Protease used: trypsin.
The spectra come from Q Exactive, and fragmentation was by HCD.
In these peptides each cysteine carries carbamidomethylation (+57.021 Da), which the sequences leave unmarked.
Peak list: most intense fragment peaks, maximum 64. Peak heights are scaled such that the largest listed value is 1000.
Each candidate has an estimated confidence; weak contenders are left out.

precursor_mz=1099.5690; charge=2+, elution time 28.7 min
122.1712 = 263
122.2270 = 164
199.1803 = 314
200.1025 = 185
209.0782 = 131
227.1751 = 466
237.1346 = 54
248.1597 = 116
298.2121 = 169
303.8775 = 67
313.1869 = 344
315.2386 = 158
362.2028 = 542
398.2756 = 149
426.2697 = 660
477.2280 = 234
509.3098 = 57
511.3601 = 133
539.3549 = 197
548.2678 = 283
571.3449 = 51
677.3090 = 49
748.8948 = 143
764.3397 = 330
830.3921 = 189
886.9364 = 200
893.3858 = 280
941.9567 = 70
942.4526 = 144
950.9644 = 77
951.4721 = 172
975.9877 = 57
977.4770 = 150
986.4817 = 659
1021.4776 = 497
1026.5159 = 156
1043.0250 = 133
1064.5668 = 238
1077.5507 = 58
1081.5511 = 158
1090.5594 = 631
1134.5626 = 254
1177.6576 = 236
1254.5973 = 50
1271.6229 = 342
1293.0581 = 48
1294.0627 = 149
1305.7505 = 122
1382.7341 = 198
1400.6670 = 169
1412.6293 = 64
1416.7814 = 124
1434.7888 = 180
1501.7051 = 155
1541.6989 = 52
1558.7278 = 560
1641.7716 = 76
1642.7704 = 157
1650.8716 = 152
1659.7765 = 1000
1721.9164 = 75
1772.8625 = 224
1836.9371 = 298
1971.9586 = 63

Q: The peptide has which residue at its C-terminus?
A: Lysine (K).

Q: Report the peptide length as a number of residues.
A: 20 residues.

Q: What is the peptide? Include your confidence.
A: ILAQITGTEHLKESEADNTK (prob. 99%)

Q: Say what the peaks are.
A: y2 at 248.1597, y3 at 362.2028, y4 at 477.2280, y5 at 548.2678, y6 at 677.3090, y7 at 764.3397, y8 at 893.3858, y9 at 1021.4776, y10 at 1134.5626, y11 at 1271.6229, y12 at 1400.6670, y13 at 1501.7051, y14 at 1558.7278, y15 at 1659.7765, y15^2 at 830.3921, y16 at 1772.8625, y16^2 at 886.9364, y17^2 at 950.9644, y18 at 1971.9586, y18^2 at 986.4817, y19^2 at 1043.0250, b2 at 227.1751, b3 at 298.2121, b4 at 426.2697, b5 at 539.3549, b10 at 1064.5668, b11 at 1177.6576, b12 at 1305.7505, b13 at 1434.7888, b15 at 1650.8716, b16 at 1721.9164, b17 at 1836.9371, b18^2 at 975.9877, b19^2 at 1026.5159, y11-17 at 1254.5973, y14-17 at 1541.6989, y15-18 at 1641.7716, y17-18^2 at 941.9567, y17-17^2 at 942.4526, y18-18^2 at 977.4770, b13-18 at 1416.7814, a2 at 199.1803, a4 at 398.2756, a5 at 511.3601, precursor-18^2 at 1090.5594, int AQ at 200.1025, int LAQ at 313.1869, y17^2 13C at 951.4721

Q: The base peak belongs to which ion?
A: The ion y15 accounts for m/z 1659.7765: the last 15 residues (TGTEHLKESEADNTK), charge 1+.

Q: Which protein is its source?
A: PDZ and LIM domain protein 5 (PDLIM5, Q96HC4), residues 285 to 304.